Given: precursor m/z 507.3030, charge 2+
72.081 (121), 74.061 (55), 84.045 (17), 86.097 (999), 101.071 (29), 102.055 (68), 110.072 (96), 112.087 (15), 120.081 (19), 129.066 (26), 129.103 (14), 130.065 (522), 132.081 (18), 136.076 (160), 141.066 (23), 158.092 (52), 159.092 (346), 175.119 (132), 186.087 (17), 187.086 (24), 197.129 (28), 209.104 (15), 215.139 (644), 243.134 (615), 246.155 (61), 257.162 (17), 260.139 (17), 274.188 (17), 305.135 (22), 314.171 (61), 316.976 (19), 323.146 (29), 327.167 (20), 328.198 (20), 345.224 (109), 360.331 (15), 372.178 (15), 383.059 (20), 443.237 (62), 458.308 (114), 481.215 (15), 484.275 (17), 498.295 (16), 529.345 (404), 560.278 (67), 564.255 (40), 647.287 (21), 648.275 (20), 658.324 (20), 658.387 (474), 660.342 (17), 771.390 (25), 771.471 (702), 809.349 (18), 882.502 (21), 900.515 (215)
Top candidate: IEIEAIAVR, probability 70%; LEIEAIAVR, probability 25%
Mass alone cannot separate the I and L versions.
Peak labels, taking the likeliest candidate: 86.097: immonium L/I | 771.471: y7 | 215.139: a2 | 243.134: b2 | 658.387: y6 | 529.345: y5 | 900.515: y8 | 175.119: y1 | 72.081: immonium V | 458.308: y4 | 345.224: y3 | 102.055: immonium E | 314.171: int. IEA | 158.092: y1-NH3 | 882.502: y8-H2O | 328.198: y3-NH3 | 84.045: immonium E-H2O | 274.188: y2 | 257.162: y2-NH3 | 498.295: precursor-H2O++ | 372.178: int. EIE | 112.087: immonium R-NH3

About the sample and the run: Proteolysis was carried out with trypsin. Instrument: Q Exactive HF (fragmentation by HCD).